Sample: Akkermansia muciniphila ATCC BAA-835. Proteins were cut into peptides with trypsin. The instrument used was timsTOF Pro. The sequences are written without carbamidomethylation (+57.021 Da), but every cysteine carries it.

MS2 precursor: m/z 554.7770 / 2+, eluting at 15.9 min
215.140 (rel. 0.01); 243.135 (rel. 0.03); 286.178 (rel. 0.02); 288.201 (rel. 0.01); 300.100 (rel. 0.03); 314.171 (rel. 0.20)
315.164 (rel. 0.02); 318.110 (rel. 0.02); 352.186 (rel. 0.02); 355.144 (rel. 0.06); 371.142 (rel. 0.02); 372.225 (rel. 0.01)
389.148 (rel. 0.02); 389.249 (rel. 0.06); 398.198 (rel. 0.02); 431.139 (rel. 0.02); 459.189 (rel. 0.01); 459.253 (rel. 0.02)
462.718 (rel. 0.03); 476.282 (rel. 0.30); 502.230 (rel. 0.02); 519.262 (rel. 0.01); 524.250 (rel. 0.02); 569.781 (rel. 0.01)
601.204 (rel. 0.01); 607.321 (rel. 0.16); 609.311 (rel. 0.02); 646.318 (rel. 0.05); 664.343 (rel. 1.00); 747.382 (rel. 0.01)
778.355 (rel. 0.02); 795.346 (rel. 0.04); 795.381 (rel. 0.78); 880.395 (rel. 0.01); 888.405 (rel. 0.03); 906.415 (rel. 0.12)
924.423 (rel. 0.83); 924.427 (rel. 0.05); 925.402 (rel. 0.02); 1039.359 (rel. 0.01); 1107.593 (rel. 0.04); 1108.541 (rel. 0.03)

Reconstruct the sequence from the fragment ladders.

From precursor m/z 554.7770 and charge 2+, the neutral mass comes to 1107.539 Da.

We read the y series from the C-terminus, starting from water plus a proton (19.018):
y2 288.201: +269.183 = perhaps L/I + R (order unknown)
y3 389.249: +101.048 = T
y4 476.282: +87.033 = S
y5 607.321: +131.039 = M
y6 664.343: +57.022 = G
y7 795.381: +131.038 = M
y8 924.427: +129.046 = E
From the last y ion up to MH+: 184.12 = perhaps A + L/I (order unknown)

b series, read from the N-terminus, beginning at a proton (1.007):
b(n) 314.171: +313.164 = a gap, not read here
b(n) 502.230: +188.059 = perhaps G + M (order unknown)

Reading, N- to C-terminus: <gap 184.12>EMGMST<gap 269.183> (unresolved stretches are given as masses).

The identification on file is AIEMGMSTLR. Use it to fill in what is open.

The gap of 184.12 is AI, calculated 184.121.
The gap of 269.183 is LR, calculated 269.185.
Its calculated mass is 1107.542 Da, and the precursor gives 1107.539.

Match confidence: confident
Interpreted peaks:
* 288.20 = y2
* 389.25 = y3
* 476.28 = y4
* 607.32 = y5
* 664.34 = y6
* 795.38 = y7
* 398.20 = y7++
* 924.43 = y8
* 462.72 = y8++
* 519.26 = y9++
* 314.17 = b3
* 502.23 = b5
* 372.23 = y3-NH3
* 459.25 = y4-NH3
* 778.36 = y7-NH3
* 906.42 = y8-H2O
* 286.18 = a3
* 1108.54 = prec
* 215.14 = int. TL
* 243.14 = int. IE
* 300.10 = int. EMG-H2O
* 318.11 = int. EMG